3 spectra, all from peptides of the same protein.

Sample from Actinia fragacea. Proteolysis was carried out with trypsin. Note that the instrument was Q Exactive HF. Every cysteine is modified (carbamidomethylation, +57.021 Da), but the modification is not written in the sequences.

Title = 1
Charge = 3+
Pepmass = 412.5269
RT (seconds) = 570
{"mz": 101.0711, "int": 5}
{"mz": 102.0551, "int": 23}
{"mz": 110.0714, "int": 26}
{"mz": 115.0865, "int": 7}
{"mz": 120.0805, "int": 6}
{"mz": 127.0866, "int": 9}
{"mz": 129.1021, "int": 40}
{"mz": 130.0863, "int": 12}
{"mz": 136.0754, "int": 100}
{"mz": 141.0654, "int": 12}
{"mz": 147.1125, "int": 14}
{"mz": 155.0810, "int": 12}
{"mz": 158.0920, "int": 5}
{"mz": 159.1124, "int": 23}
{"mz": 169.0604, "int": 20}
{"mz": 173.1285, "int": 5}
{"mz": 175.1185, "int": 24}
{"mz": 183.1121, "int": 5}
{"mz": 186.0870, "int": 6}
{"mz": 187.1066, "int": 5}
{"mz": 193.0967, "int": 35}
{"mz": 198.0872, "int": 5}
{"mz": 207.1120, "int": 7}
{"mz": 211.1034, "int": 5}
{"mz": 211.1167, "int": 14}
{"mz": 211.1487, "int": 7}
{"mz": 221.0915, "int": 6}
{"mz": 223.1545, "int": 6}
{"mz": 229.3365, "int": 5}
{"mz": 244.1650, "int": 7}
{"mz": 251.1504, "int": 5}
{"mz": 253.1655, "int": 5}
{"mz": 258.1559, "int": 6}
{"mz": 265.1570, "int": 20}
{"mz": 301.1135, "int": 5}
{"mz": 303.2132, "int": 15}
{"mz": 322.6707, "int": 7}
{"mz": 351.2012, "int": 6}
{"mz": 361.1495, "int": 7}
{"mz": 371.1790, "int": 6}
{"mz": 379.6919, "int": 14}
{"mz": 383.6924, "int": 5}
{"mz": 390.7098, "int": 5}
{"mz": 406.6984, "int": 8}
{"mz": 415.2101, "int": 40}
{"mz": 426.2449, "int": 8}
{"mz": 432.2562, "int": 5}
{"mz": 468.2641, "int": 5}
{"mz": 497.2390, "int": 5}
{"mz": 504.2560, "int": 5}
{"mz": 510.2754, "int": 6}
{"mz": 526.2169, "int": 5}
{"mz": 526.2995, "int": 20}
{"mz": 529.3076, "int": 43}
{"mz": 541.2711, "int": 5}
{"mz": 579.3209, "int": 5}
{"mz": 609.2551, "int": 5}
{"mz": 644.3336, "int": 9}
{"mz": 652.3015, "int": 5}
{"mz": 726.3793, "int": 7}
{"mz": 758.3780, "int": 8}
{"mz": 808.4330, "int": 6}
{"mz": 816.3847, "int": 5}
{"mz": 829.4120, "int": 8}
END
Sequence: EGGYANDPEKR
Match confidence: 99%
Fragment annotation: [(175.1185, "y1"), (303.2132, "y2"), (432.2562, "y3"), (529.3076, "y4"), (265.1570, "y4++"), (644.3336, "y5"), (322.6707, "y5++"), (758.3780, "y6"), (379.6919, "y6++"), (829.4120, "y7"), (415.2101, "y7++"), (158.0920, "y1-NH3"), (371.1790, "y6-NH3++"), (406.6984, "y7-NH3++"), (169.0604, "b2-H2O"), (102.0551, "a1"), (186.0870, "int(AN)"), (193.0967, "int(GY-CO)"), (221.0915, "int(GY)"), (301.1135, "int(AND)"), (136.0754, "imm. Y")]

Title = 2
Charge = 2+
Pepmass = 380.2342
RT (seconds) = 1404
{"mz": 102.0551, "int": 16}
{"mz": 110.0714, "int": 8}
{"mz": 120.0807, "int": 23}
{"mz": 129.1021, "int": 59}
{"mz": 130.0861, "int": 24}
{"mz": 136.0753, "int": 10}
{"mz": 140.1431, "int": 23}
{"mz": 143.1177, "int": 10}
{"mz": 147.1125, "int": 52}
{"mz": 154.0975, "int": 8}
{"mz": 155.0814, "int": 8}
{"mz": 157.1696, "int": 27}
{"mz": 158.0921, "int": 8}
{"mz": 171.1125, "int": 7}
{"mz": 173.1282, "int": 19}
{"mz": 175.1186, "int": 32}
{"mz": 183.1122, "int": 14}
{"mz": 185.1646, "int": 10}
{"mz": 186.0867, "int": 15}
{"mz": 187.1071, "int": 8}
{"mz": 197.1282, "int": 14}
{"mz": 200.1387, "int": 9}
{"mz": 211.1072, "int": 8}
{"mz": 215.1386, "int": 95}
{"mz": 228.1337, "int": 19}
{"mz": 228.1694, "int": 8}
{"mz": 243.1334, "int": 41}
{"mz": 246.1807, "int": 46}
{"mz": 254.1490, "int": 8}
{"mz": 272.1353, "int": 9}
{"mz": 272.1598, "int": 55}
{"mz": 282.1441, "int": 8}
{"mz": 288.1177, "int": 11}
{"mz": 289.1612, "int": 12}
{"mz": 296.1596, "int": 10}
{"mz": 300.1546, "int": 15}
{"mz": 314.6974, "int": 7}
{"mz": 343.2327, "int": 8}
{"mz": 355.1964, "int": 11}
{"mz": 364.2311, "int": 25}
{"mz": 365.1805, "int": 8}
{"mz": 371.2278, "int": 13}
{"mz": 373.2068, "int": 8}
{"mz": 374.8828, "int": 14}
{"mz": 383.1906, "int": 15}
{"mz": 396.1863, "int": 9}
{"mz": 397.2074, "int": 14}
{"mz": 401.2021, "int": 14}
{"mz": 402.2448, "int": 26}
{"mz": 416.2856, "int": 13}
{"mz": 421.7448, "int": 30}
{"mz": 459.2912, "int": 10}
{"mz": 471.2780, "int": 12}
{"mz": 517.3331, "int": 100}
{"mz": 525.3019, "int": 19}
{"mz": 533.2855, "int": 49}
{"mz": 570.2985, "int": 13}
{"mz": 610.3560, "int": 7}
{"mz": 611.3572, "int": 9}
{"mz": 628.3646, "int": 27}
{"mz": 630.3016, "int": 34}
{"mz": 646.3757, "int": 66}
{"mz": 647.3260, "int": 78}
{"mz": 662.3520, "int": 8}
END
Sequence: LETGLVK
Match confidence: 99%
Fragment annotation: [(147.1125, "y1"), (246.1807, "y2"), (416.2856, "y4"), (517.3331, "y5"), (646.3757, "y6"), (243.1334, "b2"), (401.2021, "b4"), (129.1021, "y1-H2O"), (130.0861, "y1-NH3"), (228.1694, "y2-H2O"), (628.3646, "y6-H2O"), (383.1906, "b4-H2O"), (215.1386, "a2"), (373.2068, "a4"), (371.2278, "parent-H2O++"), (254.1490, "int(TGL-H2O)"), (272.1598, "int(TGL)"), (288.1177, "int(ETG)"), (102.0551, "imm. E")]

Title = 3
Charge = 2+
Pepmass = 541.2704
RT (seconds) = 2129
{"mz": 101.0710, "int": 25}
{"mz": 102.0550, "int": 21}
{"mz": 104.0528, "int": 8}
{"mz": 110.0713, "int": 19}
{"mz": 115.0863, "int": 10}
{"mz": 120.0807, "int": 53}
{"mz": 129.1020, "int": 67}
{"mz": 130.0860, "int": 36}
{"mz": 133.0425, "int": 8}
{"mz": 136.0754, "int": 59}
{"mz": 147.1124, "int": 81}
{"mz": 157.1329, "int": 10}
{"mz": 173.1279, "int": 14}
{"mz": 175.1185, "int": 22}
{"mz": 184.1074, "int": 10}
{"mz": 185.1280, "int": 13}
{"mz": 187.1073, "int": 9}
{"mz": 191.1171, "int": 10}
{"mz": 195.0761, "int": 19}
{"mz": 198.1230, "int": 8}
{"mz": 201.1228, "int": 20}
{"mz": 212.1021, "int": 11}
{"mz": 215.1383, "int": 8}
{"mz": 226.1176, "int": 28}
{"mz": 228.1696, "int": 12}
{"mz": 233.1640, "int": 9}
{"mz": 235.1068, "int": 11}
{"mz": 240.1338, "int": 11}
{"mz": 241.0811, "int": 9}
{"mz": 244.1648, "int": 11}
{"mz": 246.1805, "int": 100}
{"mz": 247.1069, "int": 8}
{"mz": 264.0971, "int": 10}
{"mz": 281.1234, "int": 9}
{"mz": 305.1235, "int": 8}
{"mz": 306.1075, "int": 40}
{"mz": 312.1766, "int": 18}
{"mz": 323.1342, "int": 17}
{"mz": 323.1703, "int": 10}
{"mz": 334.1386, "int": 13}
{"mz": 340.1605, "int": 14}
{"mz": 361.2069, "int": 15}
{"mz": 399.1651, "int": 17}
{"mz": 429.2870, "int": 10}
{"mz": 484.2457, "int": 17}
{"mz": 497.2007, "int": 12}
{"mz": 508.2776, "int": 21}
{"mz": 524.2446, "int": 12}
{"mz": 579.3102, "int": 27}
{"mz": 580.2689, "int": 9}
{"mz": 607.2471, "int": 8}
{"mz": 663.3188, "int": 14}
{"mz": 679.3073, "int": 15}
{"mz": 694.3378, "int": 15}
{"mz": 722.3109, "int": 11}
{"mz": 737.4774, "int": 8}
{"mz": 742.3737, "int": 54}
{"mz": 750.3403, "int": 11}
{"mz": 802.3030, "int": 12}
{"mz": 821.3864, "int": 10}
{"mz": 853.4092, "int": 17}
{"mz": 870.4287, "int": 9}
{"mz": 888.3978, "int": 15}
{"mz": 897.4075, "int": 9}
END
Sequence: NPQYAFDVK
Match confidence: 99%
Fragment annotation: [(147.1124, "y1"), (246.1805, "y2"), (361.2069, "y3"), (508.2776, "y4"), (579.3102, "y5"), (742.3737, "y6"), (870.4287, "y7"), (484.2457, "y8++"), (212.1021, "b2"), (340.1605, "b3"), (129.1020, "y1-H2O"), (130.0860, "y1-NH3"), (228.1696, "y2-H2O"), (853.4092, "y7-NH3"), (195.0761, "b2-NH3"), (323.1342, "b3-NH3"), (184.1074, "a2"), (198.1230, "int(PQ-CO)"), (226.1176, "int(PQ)"), (235.1068, "int(YA)"), (334.1386, "int(AFD)"), (497.2007, "int(YAFD)"), (722.3109, "int(PQYAFD)"), (101.0710, "imm. Q"), (120.0807, "imm. F"), (136.0754, "imm. Y")]

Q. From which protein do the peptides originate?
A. Calpain-5-like (LOC116301588, A0A6P8IIL7, Actinia tenebrosa).

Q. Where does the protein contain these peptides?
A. EGGYANDPEKR (203-213), LETGLVK (246-252), NPQYAFDVK (385-393).

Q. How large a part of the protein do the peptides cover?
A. Together they cover 27 out of 644 residues (4%).